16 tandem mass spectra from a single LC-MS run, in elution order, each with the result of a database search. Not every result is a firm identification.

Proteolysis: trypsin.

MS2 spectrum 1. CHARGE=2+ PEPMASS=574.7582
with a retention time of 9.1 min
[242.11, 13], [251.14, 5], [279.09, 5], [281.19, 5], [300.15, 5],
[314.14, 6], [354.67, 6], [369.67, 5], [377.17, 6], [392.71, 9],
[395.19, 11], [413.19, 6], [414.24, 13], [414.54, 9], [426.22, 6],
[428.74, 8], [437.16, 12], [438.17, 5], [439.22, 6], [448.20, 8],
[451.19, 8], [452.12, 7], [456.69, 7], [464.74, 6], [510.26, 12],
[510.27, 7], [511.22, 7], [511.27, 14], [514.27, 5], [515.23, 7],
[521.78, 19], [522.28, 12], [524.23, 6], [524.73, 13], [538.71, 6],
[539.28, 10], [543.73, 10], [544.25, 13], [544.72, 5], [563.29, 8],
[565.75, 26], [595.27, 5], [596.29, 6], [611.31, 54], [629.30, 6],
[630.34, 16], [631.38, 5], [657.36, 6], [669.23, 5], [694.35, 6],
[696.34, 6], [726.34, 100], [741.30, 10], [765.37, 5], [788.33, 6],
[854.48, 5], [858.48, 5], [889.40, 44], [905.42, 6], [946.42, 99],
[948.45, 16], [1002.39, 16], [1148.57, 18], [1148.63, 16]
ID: TTGYDTATYR
Estimated probability: 99%
Could also be: nothing close
Explained intensity: 44%
Bond coverage: 7 of 9
Neutral mass: 1147.502 Da
Annotation: 354.67 -> y6-H2O^2; 439.22 -> y3; 510.27 -> y4; 515.23 -> y9-H2O^2; 524.23 -> y9^2; 565.75 -> precursor-H2O^2; 611.31 -> y5; 726.34 -> y6; 889.40 -> y7; 946.42 -> y8

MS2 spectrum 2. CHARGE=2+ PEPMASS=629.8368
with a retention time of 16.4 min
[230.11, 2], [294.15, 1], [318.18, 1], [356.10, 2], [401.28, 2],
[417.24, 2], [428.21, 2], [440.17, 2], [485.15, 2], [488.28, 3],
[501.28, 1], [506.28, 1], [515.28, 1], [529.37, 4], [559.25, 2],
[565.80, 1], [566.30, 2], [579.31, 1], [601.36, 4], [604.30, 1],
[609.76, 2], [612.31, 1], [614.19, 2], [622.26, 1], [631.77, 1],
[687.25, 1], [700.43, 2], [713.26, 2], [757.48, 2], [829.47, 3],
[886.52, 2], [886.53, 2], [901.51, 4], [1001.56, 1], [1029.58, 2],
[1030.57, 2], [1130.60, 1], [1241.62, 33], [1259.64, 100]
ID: TQQAEVIAVGGGK with an M+1 precursor
Estimated probability: 45%
Could also be: TQQ[+0.9840]AEVIAVGGGK (35%); TQ[+0.9840]QAEVIAVGGGK (10%)
Neutral mass: 1257.659 Da (M+1 peak)
Annotation under the best match: 488.28 -> y6; 506.28 -> y11-NH3^2; 601.36 -> y7; 700.43 -> y8; 829.47 -> y9

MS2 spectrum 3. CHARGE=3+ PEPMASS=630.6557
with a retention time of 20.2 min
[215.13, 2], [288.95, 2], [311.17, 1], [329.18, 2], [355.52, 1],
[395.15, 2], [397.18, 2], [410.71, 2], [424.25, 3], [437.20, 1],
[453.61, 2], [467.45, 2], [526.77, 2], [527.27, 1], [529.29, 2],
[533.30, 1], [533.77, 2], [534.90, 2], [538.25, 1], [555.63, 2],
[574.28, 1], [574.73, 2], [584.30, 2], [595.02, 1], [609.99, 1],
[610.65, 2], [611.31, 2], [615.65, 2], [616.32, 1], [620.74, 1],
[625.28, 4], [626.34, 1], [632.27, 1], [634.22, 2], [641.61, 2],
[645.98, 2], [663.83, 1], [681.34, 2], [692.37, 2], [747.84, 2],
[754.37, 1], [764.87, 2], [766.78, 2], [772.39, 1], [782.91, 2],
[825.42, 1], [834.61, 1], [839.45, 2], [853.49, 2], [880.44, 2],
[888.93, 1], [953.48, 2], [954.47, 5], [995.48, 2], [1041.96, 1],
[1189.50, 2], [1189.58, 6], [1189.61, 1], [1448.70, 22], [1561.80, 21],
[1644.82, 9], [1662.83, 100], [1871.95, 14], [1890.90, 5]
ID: [+57.0215]-GITISTAHVEYQTEKR
Estimated probability: 65%
Could also be: anything else (35%)
Neutral mass: 1888.945 Da
Annotation: 311.17 -> b3-H2O; 329.18 -> b3; 397.18 -> int STAH; 410.71 -> b8-H2O^2; 424.25 -> b4-H2O; 526.77 -> y8^2; 529.29 -> b5; 533.30 -> y4; 533.77 -> b10^2; 681.34 -> y11^2; 772.39 -> y13-H2O^2; 953.48 -> y7; 1189.61 -> y9; 1448.70 -> y12; 1561.80 -> y13; 1644.82 -> y14-H2O; 1662.83 -> y14

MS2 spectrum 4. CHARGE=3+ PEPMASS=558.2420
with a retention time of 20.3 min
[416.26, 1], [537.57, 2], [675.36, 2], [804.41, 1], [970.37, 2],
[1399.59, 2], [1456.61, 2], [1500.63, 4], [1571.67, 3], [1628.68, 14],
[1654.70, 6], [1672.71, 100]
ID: TATTEQAQEVC[+57.0215]AGIR with a calcium ion in place of two protons (+37.947 Da) (unlocalised)
Estimated probability: 40%
Could also be: anything else (60%)
Neutral mass: 1671.704 Da
Annotation: 416.26 -> y4; 675.36 -> y6; 804.41 -> y7; 1399.59 -> y12; 1500.63 -> y13; 1571.67 -> y14; 1672.71 -> precursor

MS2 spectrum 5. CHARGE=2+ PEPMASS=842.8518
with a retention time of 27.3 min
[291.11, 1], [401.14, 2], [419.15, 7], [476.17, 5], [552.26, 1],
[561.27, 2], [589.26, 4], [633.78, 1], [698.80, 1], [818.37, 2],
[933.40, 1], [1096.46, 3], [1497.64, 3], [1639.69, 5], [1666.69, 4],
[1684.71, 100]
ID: [+57.0215]-MTEGIYDHEEFEK
Estimated probability: 70%
Could also be: anything else (30%)
Neutral mass: 1683.689 Da
Annotation: 401.14 -> b3-H2O; 419.15 -> b3; 476.17 -> b4; 552.26 -> y4; 561.27 -> a5; 589.26 -> b5; 633.78 -> y10^2; 818.37 -> y6; 933.40 -> y7; 1096.46 -> y8; 1684.71 -> precursor

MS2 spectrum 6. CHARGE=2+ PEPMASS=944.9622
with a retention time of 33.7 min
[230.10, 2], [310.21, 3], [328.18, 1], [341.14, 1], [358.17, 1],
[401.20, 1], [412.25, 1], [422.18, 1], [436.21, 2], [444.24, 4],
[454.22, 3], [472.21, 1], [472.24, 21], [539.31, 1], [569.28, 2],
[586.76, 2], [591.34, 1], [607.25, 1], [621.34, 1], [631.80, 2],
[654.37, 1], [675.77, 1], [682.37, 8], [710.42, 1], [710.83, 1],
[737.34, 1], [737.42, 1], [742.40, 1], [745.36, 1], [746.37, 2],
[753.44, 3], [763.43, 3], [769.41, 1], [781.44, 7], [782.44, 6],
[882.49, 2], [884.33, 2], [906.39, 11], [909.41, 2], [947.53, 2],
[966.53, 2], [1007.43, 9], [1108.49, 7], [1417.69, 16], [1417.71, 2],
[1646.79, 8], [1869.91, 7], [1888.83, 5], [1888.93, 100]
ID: LETGAPLVTTPEGTTNC[+57.0215]K
Estimated probability: 45%
Could also be: LETGAPIVTTPEGTTNC[+57.0215]K (45%)
Neutral mass: 1887.910 Da
Annotation under the best match: 310.21 -> int PLV; 401.20 -> b4; 444.24 -> a5; 454.22 -> b5-H2O; 472.24 -> b5; 654.37 -> a7; 682.37 -> b7; 753.44 -> a8; 763.43 -> b8-H2O; 781.44 -> b8; 882.49 -> b9; 906.39 -> y8; 1007.43 -> y9; 1108.49 -> y10; 1417.71 -> y13; 1646.79 -> y16; 1888.93 -> precursor

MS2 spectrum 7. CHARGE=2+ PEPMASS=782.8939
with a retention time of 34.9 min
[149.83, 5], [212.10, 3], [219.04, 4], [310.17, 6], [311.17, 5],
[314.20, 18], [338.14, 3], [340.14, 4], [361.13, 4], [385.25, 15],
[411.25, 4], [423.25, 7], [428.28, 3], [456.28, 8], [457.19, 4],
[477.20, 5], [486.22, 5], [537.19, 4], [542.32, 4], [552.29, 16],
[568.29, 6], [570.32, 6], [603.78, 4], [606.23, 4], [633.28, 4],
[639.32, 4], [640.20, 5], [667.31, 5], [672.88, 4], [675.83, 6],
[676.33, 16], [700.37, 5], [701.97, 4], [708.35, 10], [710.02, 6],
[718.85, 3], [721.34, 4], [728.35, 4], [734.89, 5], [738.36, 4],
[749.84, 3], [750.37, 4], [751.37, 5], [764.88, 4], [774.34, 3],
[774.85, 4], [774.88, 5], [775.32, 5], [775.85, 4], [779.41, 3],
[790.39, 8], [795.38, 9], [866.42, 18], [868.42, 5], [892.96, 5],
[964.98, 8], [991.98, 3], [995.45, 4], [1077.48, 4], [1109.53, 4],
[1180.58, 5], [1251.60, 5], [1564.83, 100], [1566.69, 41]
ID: TLVAANEAGADEIYK
Estimated probability: 99%
Could also be: nothing close
Explained intensity: 28%
Bond coverage: 11 of 14
Neutral mass: 1563.773 Da
Annotation: 310.17 -> y2; 314.20 -> b3; 385.25 -> b4; 423.25 -> y3; 428.28 -> a5; 456.28 -> b5; 542.32 -> a6; 552.29 -> y4; 570.32 -> b6; 667.31 -> y13-NH3^2; 675.83 -> y13^2; 721.34 -> y6-NH3; 738.36 -> y6; 795.38 -> y7; 866.42 -> y8; 995.45 -> y9; 1251.60 -> y12

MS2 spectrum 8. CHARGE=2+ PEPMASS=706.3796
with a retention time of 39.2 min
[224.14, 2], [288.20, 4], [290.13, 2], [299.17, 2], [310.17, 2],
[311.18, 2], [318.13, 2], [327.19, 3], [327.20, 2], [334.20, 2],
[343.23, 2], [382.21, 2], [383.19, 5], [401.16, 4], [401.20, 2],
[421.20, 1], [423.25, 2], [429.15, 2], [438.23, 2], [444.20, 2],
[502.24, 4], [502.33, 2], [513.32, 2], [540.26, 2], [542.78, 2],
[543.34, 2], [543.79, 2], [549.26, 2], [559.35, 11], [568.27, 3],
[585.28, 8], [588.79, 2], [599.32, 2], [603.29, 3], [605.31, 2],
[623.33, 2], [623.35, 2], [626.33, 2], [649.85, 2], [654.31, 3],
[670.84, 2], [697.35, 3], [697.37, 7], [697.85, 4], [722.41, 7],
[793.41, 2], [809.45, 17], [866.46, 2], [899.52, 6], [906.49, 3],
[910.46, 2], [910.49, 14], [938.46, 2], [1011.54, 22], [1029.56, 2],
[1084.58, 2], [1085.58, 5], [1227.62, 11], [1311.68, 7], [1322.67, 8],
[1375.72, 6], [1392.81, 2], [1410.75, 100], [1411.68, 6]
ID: VNLAFDKEALYK with an M+1 precursor
Estimated probability: 70%
Could also be: anything else (30%)
Neutral mass: 1410.745 Da (M+1 peak)
Annotation: 310.17 -> y2; 327.20 -> b3; 423.25 -> y3; 542.78 -> y9^2; 599.32 -> y10^2; 623.33 -> y5; 697.37 -> precursor-NH3^2; 866.46 -> y7; 1084.58 -> y9; 1085.58 -> y9 isotope; 1311.68 -> y11; 1410.75 -> precursor

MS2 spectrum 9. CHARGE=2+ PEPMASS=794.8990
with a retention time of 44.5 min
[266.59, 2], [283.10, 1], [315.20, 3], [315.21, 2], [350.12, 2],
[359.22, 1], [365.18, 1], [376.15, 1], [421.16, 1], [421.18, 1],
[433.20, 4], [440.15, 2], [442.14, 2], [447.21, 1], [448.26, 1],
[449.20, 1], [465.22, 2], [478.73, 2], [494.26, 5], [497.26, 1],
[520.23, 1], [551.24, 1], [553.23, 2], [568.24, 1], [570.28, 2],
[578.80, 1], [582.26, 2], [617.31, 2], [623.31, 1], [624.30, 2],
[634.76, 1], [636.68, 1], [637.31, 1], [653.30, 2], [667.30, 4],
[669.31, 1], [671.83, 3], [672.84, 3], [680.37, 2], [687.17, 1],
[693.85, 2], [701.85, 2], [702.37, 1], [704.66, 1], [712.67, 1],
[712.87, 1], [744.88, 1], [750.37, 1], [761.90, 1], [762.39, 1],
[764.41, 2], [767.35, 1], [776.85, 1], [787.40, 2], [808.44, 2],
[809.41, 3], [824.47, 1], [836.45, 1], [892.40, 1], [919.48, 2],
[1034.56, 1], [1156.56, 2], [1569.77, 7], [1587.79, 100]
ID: FVADYALEHDIKPA
Estimated probability: 90%
Could also be: nothing close
Explained intensity: 13%
Bond coverage: 9 of 13
Neutral mass: 1587.783 Da
Annotation: 315.20 -> y3; 433.20 -> b4; 497.26 -> y9^2; 570.28 -> y10-NH3^2; 578.80 -> y10^2; 667.30 -> b6; 671.83 -> y12^2; 680.37 -> y6; 701.85 -> b12^2; 750.37 -> b13^2; 809.41 -> y7

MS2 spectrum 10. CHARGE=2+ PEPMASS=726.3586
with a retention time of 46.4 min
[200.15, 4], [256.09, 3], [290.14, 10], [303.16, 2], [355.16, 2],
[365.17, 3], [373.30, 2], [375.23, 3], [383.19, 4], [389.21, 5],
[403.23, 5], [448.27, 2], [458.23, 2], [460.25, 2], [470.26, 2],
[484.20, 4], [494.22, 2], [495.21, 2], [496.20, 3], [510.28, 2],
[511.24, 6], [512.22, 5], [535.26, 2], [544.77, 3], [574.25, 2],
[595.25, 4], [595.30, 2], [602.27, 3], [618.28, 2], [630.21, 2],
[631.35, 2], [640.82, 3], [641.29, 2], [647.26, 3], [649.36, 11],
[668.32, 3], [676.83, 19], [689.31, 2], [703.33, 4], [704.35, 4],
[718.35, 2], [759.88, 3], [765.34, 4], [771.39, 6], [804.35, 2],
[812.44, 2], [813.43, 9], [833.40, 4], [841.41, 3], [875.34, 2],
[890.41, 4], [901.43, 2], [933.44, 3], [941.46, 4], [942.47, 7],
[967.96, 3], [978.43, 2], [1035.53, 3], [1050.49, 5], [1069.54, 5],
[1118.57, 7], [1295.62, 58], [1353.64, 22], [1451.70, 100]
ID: VGPEQEYFIVDR
Estimated probability: 99%
Could also be: nothing close
Explained intensity: 59%
Bond coverage: 8 of 11
Neutral mass: 1450.703 Da
Annotation: 290.14 -> y2; 355.16 -> int PEQ; 383.19 -> b4; 389.21 -> y3; 484.20 -> int PEQE; 494.22 -> b5-NH3; 511.24 -> b5; 535.26 -> y8^2; 631.35 -> y5-H2O; 647.26 -> int PEQEY; 649.36 -> y5; 668.32 -> y11-NH3^2; 676.83 -> y11^2; 812.44 -> y6; 941.46 -> y7; 1069.54 -> y8; 1295.62 -> y10; 1451.70 -> precursor

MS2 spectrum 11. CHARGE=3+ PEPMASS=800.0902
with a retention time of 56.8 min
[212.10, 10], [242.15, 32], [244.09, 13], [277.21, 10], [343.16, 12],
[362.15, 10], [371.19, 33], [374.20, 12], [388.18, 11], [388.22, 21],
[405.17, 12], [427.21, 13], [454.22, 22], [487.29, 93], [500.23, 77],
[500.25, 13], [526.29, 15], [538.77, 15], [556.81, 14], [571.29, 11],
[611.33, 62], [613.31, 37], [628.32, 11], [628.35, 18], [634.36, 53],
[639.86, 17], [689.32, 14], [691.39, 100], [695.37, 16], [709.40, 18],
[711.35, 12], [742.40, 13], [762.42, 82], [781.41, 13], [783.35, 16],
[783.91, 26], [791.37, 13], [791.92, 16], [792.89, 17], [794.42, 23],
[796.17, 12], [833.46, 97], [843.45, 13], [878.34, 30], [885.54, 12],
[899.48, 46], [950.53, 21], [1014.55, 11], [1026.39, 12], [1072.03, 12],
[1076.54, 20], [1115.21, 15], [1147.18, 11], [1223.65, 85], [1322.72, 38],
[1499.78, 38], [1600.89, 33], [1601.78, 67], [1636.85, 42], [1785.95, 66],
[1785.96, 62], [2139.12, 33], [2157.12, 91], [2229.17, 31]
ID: [+57.0215]-IAEEIGKTPVQVNEAAGFVVNR
Estimated probability: 75%
Could also be: anything else (25%)
Neutral mass: 2397.249 Da
Annotation: 242.15 -> b2; 343.16 -> int VNE; 371.19 -> b3; 388.22 -> y3; 487.29 -> y4; 500.23 -> b4; 538.77 -> y10^2; 613.31 -> b5; 634.36 -> y5; 691.39 -> y6; 762.42 -> y7; 781.41 -> b7-NH3; 791.92 -> y15-H2O^2; 794.42 -> precursor-NH3^3; 833.46 -> y8; 899.48 -> b8; 1014.55 -> y19^2; 1076.54 -> y10; 1223.65 -> b11; 1322.72 -> b12; 1499.78 -> y14; 1636.85 -> b15; 1785.96 -> y17; 2139.12 -> y20-H2O; 2157.12 -> y20

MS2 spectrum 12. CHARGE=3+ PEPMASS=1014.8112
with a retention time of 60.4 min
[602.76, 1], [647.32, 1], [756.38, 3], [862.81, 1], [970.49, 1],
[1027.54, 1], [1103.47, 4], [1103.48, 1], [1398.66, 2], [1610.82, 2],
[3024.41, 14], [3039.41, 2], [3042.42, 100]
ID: no reliable match
Neutral mass: 3041.412 Da

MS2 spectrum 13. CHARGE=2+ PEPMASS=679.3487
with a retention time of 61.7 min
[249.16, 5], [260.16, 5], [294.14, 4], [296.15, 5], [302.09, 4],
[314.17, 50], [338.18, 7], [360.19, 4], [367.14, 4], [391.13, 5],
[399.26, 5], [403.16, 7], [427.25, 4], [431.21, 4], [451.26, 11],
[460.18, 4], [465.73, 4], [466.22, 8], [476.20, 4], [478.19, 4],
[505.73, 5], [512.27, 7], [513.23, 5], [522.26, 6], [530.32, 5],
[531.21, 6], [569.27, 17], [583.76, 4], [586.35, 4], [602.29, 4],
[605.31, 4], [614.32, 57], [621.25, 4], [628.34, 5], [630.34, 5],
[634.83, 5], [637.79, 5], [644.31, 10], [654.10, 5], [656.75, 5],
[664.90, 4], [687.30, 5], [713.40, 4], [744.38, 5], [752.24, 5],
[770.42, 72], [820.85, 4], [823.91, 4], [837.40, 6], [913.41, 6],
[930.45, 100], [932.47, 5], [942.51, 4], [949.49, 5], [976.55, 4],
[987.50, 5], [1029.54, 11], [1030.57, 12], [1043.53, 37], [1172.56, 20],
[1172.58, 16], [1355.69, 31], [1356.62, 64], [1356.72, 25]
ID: AIEIC[+57.0215]GVYLYR with an M+1 precursor
Estimated probability: 99%
Could also be: nothing close
Explained intensity: 53%
Bond coverage: 7 of 10
Neutral mass: 1356.683 Da (M+1 peak)
Annotation: 314.17 -> b3; 338.18 -> y2; 399.26 -> a4; 403.16 -> int EIC[+57.0215]; 427.25 -> b4; 460.18 -> int EIC[+57.0215]G; 465.73 -> y7^2; 569.27 -> b5-H2O; 614.32 -> y4; 634.83 -> y10-NH3^2; 644.31 -> b6; 713.40 -> y5; 770.42 -> y6; 913.41 -> y7-NH3; 930.45 -> y7; 1043.53 -> y8; 1172.58 -> y9

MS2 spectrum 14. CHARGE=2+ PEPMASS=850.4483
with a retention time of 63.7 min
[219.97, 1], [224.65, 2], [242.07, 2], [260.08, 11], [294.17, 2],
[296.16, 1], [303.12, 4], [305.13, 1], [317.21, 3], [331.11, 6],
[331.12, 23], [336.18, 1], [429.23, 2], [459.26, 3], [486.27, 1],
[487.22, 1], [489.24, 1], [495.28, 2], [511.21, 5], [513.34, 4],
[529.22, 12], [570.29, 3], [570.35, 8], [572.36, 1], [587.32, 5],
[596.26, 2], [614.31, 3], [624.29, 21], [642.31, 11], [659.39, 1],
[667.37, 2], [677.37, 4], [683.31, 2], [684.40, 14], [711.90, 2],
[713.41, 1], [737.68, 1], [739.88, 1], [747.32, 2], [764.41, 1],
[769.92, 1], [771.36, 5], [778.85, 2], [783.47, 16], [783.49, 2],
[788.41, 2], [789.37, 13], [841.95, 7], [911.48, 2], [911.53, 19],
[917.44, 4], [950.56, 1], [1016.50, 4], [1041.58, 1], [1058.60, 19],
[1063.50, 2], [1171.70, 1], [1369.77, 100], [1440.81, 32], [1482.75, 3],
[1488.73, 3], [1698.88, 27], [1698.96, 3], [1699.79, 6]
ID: [+57.0215]-SDAPTLFQVNGPVGLK
Estimated probability: 75%
Could also be: anything else (25%)
Neutral mass: 1698.882 Da
Annotation: 260.08 -> b2; 303.12 -> a3; 317.21 -> y3; 331.12 -> b3; 459.26 -> int PTLF; 511.21 -> b5-H2O; 513.34 -> y5; 529.22 -> b5; 570.35 -> y6; 587.32 -> int PTLFQ; 614.31 -> a6; 624.29 -> b6-H2O; 642.31 -> b6; 667.37 -> y7-NH3; 684.40 -> y7; 711.90 -> y14-H2O^2; 769.92 -> y15-NH3^2; 771.36 -> b7-H2O; 783.47 -> y8; 789.37 -> b7; 841.95 -> precursor-NH3^2; 911.53 -> y9; 917.44 -> b8; 1016.50 -> b9; 1058.60 -> y10; 1369.77 -> y13; 1440.81 -> y14

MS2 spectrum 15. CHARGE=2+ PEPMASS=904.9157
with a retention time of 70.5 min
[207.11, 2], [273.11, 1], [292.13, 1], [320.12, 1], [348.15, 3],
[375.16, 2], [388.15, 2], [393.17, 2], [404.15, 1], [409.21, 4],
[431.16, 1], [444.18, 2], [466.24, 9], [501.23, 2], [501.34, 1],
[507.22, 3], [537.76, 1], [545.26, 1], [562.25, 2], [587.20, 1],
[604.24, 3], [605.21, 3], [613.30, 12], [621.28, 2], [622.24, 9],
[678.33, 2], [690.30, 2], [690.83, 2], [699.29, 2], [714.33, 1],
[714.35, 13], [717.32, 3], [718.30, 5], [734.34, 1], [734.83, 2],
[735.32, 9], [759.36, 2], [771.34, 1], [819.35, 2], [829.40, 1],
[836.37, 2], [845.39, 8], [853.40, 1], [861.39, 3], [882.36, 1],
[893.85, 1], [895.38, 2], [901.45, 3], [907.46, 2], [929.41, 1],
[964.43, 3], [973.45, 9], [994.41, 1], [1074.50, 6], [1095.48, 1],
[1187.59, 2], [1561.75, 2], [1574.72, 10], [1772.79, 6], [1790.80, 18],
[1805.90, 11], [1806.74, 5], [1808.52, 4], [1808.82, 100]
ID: SFGTNDLTQMTFGFSR
Estimated probability: 99%
Could also be: nothing close
Explained intensity: 71%
Bond coverage: 13 of 15
Neutral mass: 1807.817 Da
Annotation: 207.11 -> a2; 292.13 -> b3; 375.16 -> b4-H2O; 388.15 -> int GTND; 393.17 -> b4; 409.21 -> y3; 466.24 -> y4; 507.22 -> b5; 537.76 -> y9^2; 604.24 -> b6-H2O; 605.21 -> b6-NH3; 613.30 -> y5; 622.24 -> b6; 714.35 -> y6; 717.32 -> b7-H2O; 718.30 -> b7-NH3; 735.32 -> b7; 759.36 -> y13^2; 819.35 -> b8-NH3; 836.37 -> b8; 845.39 -> y7; 861.39 -> y15^2; 964.43 -> b9; 973.45 -> y8; 1074.50 -> y9; 1095.48 -> b10; 1187.59 -> y10; 1574.72 -> y14; 1808.82 -> precursor

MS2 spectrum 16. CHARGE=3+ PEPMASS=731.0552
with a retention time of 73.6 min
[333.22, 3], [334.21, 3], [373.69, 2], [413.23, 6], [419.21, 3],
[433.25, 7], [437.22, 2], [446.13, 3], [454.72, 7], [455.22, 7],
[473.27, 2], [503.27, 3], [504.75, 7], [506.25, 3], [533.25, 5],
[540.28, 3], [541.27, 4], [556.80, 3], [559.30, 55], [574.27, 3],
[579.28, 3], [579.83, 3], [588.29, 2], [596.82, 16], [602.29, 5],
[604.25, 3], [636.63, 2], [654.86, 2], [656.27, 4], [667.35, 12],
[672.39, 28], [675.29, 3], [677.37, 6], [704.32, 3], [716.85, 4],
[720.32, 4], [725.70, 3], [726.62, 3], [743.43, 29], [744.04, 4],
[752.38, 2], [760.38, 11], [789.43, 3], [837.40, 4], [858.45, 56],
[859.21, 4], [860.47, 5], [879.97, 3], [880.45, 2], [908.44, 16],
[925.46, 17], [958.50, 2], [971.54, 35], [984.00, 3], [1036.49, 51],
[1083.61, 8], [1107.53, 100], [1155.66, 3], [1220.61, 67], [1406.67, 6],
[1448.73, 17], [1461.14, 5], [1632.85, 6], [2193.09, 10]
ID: no reliable match
Neutral mass: 2190.144 Da